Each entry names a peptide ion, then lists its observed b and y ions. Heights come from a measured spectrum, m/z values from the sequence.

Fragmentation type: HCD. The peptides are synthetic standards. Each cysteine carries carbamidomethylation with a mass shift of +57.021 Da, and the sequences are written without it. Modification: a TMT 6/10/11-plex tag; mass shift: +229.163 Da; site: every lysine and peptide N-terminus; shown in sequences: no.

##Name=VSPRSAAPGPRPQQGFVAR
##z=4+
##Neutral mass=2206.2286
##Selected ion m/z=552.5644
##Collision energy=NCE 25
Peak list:
175.119 (100) [y1]
246.156 (7) [y2]
329.239 (11) [b1]
335.216 (63) [b4^2]
345.224 (6) [y3]
378.732 (11) [b5^2]
414.250 (10) [b6^2]
416.271 (31) [b2]
435.924 (66) [b11^3]
437.242 (29) [y12^3]
449.769 (51) [b7^2]
451.746 (26) [y8^2]
460.921 (2) [y13^3]
492.293 (7) [y4]
498.295 (5) [b8^2]
510.962 (12) [b13^3]
513.323 (3) [b3]
526.806 (82) [b9^2]
529.796 (3) [y9^2]
549.314 (36) [y5]

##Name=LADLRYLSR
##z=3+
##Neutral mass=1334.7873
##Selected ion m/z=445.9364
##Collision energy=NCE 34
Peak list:
175.119 (3) [y1]
262.151 (1) [y2]
343.254 (2) [b1]
375.235 (1) [y3]
399.755 (1) [b5^2]
404.245 (100) [y6^2]
414.291 (3) [b2]
529.318 (37) [b3]
538.298 (5) [y4]

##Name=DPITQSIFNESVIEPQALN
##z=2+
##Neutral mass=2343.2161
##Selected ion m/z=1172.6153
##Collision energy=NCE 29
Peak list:
133.061 (5) [y1]
246.145 (4) [y2]
345.197 (12) [b1]
542.293 (100) [y5]
555.334 (13) [b3]
671.336 (12) [y6]
784.440 (12) [b5]
871.472 (10) [b6]
984.556 (25) [b7]
1131.625 (15) [b8]
1245.668 (9) [b9]
1374.710 (12) [b10]
1461.742 (13) [b11]
1560.811 (14) [b12]
1673.895 (27) [b13]
1802.937 (32) [b14]

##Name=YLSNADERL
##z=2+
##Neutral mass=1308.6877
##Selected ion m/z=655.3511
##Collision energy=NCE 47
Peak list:
132.102 (8) [y1]
288.203 (47) [y2]
393.234 (100) [b1]
417.246 (90) [y3]
506.318 (34) [b2]
532.273 (2) [y4]
593.350 (21) [b3]
603.310 (2) [y5]
707.393 (24) [b4]
717.353 (2) [y6]
778.430 (5) [b5]
804.385 (8) [y7]
893.457 (14) [b6]
917.469 (2) [y8]
1022.499 (4) [b7]

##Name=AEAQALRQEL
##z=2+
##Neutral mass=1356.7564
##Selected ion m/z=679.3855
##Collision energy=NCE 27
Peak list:
132.102 (2) [y1]
261.145 (2) [y2]
301.207 (18) [b1]
389.203 (6) [y3]
430.250 (33) [b2]
485.288 (50) [b7^2]
501.287 (8) [b3]
545.304 (7) [y4]
549.317 (16) [b8^2]
613.838 (100) [b9^2]
629.346 (16) [b4]
658.388 (11) [y5]
700.383 (20) [b5]
729.425 (8) [y6]
813.467 (15) [b6]
857.484 (6) [y7]
928.521 (18) [y8]
1057.564 (10) [y9]

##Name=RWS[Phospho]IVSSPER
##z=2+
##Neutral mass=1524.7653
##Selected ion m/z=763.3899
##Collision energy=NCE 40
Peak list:
175.119 (100) [y1]
386.271 (47) [b1]
401.214 (22) [y3]
488.246 (11) [y4]
572.351 (5) [b2]
575.278 (13) [y5]
674.347 (13) [y6]
787.431 (16) [y7]

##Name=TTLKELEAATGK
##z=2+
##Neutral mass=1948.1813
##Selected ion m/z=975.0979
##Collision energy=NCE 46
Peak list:
331.218 (50) [b1]
376.276 (100) [y1]
432.266 (84) [b2]
433.297 (37) [y2]
534.345 (40) [y3]
545.350 (33) [b3]
605.382 (23) [y4]
637.392 (17) [b7^2]
676.419 (20) [y5]
902.608 (28) [b4]
918.546 (13) [y7]
1031.650 (43) [b5]
1144.734 (13) [b6]
1273.777 (15) [b7]
1344.814 (13) [b8]

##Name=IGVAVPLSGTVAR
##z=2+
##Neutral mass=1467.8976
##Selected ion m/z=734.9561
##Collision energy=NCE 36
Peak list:
175.119 (35) [y1]
343.254 (47) [b1]
400.276 (39) [b2]
499.344 (44) [b3]
570.381 (72) [b4]
590.326 (5) [y6]
669.450 (100) [b5]
703.410 (6) [y7]
800.462 (82) [y8]
879.586 (11) [b7]
899.531 (18) [y9]
970.568 (40) [y10]
1069.636 (10) [y11]
1124.688 (5) [b10]
1126.658 (66) [y12]
1294.793 (6) [b12]

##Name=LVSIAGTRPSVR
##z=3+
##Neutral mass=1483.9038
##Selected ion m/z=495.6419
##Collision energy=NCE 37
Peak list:
175.119 (74) [y1]
229.640 (8) [y4^2]
274.187 (4) [y2]
307.690 (1) [y5^2]
343.254 (25) [b1]
358.214 (4) [y6^2]
361.219 (4) [y3]
386.725 (5) [y7^2]
422.243 (5) [y8^2]
442.323 (30) [b2]
458.272 (78) [y4]
478.785 (5) [y9^2]
514.327 (22) [b8^2]
522.301 (18) [y10^2]
529.355 (100) [b3]
571.836 (42) [y11^2]
606.369 (23) [b10^2]
655.903 (23) [b11^2]
713.476 (16) [b5]
770.497 (10) [b6]
772.442 (4) [y7]
843.480 (5) [y8]
871.545 (4) [b7]
1043.596 (4) [y10]
1142.664 (1) [y11]